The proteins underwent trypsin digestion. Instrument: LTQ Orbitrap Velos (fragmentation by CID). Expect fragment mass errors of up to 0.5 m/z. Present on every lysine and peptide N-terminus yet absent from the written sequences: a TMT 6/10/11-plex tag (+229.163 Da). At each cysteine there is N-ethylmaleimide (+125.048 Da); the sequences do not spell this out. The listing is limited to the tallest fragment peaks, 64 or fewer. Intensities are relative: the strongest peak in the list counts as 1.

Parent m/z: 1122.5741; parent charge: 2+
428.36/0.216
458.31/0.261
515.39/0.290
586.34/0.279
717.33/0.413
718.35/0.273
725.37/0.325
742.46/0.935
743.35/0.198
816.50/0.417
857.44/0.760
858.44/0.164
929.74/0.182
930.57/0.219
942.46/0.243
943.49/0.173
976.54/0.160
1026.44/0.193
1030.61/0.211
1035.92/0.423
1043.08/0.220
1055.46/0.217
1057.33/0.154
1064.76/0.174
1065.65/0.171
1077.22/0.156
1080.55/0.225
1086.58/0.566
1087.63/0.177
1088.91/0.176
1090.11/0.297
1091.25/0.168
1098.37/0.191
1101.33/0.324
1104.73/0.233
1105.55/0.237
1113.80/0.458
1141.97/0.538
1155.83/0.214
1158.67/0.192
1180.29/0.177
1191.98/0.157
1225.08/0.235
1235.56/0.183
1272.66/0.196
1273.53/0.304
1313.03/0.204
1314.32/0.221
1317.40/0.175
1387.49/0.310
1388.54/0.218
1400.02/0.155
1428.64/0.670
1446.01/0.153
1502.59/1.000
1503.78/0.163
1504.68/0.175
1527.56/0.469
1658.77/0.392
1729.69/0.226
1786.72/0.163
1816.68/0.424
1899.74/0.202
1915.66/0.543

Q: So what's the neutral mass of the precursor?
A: 2243.134 Da, from (m/z − 1.00728) × 2.

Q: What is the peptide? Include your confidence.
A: {"VVSAMVNCNDDQGVLLGR": "very strong, 99%"}

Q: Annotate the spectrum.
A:
| m/z | ion |
|---|---|
| 428.36 | b2 |
| 458.31 | y4 |
| 515.39 | b3 |
| 586.34 | b4 |
| 717.33 | b5 |
| 725.37 | y7-NH3 |
| 742.46 | y7 |
| 743.35 | y7 isotope |
| 816.50 | b6 |
| 857.44 | y8 |
| 858.44 | y8 isotope |
| 930.57 | b7 |
| 1086.58 | y10 |
| 1087.63 | y10 isotope |
| 1113.80 | precursor-H2O++ |
| 1158.67 | b8 |
| 1272.66 | b9 |
| 1387.49 | b10 |
| 1388.54 | b10 isotope |
| 1428.64 | y12 |
| 1502.59 | b11 |
| 1503.78 | b11 isotope |
| 1527.56 | y13 |
| 1658.77 | y14 |
| 1729.69 | y15 |
| 1786.72 | b14 |
| 1816.68 | y16 |
| 1899.74 | b15 |
| 1915.66 | y17 |

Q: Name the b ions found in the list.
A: b2, b3, b4, b5, b6, b7, b8, b9, b10, b11, b14 and b15.

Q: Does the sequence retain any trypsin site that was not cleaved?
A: No, none.

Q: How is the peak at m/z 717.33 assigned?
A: At m/z 717.33 the ion is b5, which denotes the first 5 residues (VVSAM), charge 1+.